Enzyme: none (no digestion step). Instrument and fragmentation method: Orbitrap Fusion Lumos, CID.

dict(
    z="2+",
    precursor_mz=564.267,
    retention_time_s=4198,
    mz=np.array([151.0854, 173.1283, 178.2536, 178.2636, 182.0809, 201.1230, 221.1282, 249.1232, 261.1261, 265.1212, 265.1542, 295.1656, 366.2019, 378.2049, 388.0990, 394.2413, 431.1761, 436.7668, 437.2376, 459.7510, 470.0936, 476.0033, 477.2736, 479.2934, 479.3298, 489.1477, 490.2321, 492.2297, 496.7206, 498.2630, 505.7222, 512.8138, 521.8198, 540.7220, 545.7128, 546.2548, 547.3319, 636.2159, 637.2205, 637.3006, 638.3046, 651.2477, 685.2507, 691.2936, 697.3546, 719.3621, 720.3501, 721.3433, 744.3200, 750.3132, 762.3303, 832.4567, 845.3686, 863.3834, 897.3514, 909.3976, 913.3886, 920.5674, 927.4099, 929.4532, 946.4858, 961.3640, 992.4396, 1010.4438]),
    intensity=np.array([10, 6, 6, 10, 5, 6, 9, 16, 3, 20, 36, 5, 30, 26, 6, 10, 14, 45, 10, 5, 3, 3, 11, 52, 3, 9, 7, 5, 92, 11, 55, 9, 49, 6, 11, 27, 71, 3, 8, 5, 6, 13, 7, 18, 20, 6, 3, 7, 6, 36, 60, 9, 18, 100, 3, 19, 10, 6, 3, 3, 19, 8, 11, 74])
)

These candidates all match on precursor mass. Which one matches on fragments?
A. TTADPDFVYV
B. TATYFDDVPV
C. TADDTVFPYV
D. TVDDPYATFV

Option D.

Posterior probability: 99%
Interpreted peaks: y2 (265.15) | y3 (366.20) | y4 (437.24) | y6 (697.35) | y8 (927.41) | b2 (201.12) | b4 (431.18) | b6 (691.29) | b7 (762.33) | b8 (863.38) | b9 (1010.44) | y8-H2O (909.40) | b7-H2O (744.32) | b8-H2O (845.37) | b9-H2O (992.44) | a2 (173.13)